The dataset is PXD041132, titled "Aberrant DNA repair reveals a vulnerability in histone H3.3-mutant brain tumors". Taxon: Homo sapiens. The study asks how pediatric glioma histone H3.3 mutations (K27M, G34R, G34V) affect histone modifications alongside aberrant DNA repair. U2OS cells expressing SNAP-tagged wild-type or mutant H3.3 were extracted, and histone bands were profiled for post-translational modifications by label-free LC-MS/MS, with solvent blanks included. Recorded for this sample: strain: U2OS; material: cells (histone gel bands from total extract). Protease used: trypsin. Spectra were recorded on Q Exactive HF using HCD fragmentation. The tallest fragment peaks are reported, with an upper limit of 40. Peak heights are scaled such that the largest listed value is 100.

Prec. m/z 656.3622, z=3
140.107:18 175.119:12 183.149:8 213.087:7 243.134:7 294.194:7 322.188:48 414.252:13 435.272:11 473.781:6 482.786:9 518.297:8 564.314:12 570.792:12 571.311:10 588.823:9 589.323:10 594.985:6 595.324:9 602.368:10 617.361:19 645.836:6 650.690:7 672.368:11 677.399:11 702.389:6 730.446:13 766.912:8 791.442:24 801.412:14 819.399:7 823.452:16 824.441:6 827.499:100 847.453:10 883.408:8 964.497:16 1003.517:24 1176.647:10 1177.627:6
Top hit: K(+56.03)HLEINPDHPIVETLR - fairly confident, 90%
Molecular formula: C88H143N25O26 | Calculated mass: 1966.0636 Da | Mass error: +0.6 ppm | Matched intensity: 78% | Bonds covered: 12 of 15 | Protein: Heat shock protein HSP 90-beta (HSP90AB1, P08238) | Residues whose order the peaks leave open: P7-D8, E13-L15
Labelled peaks: {"827.499": "y7", "322.188": "b2", "1003.517": "b8", "791.442": "b6", "617.361": "y5", "823.452": "y14²⁺", "730.446": "y6", "414.252": "y7²⁺", "570.792": "b9²⁺", "564.314": "b4", "175.119": "y1", "677.399": "b5", "435.272": "b3", "1176.647": "y10", "589.323": "y10²⁺ M+1", "588.823": "y10²⁺", "482.786": "y8²⁺", "595.324": "y15³⁺ M+1", "766.912": "y13²⁺", "518.297": "y4", "294.194": "a2", "243.134": "LE internal", "650.690": "p-NH3³⁺", "213.087": "PD internal", "702.389": "y12²⁺", "594.985": "y15³⁺", "645.836": "y11²⁺", "473.781": "y8-H2O²⁺"}